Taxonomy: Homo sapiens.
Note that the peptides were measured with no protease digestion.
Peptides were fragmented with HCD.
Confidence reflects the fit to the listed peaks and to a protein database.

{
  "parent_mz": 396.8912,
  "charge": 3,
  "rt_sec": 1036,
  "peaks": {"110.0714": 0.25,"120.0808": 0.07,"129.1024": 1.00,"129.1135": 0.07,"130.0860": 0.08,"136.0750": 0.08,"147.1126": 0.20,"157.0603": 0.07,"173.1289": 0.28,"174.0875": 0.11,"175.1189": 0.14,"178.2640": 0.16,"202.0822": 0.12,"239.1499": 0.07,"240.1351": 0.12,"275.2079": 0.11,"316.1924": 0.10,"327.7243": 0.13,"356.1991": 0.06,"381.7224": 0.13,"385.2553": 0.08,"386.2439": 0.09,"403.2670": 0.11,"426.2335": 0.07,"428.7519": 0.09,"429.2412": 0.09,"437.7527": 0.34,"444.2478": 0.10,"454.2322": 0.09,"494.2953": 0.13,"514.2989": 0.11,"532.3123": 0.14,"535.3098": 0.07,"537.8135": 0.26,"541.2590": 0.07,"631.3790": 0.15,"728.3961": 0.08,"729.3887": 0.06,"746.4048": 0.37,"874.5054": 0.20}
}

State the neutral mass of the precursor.
1187.652 Da [(m/z − 1.00728) × 3].

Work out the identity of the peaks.
129.1024 y1-H2O, 130.0860 y1-NH3, 147.1126 y1, 174.0875 a2, 202.0822 b2, 275.2079 y2, 316.1924 y5 2+, 385.2553 y3-H2O, 386.2439 y3-NH3, 403.2670 y3, 426.2335 b4-NH3, 428.7519 y7-H2O 2+, 429.2412 y7-NH3 2+, 437.7527 y7 2+, 444.2478 int. SIKD, 494.2953 y8 2+, 514.2989 y4-H2O, 532.3123 y4, 537.8135 y9 2+, 541.2590 b5-NH3, 631.3790 y5, 728.3961 y6-H2O, 746.4048 y6, 874.5054 y7

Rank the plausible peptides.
{"NSIKDVEQKK": 0.99}

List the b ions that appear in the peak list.
b2.

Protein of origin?
ATP-binding cassette sub-family E member 1 (ABCE1, P61221), residues 581 to 590.

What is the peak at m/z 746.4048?
m/z 746.4048 is assigned as y6, that is, the last 6 residues (DVEQKK), charge 1+.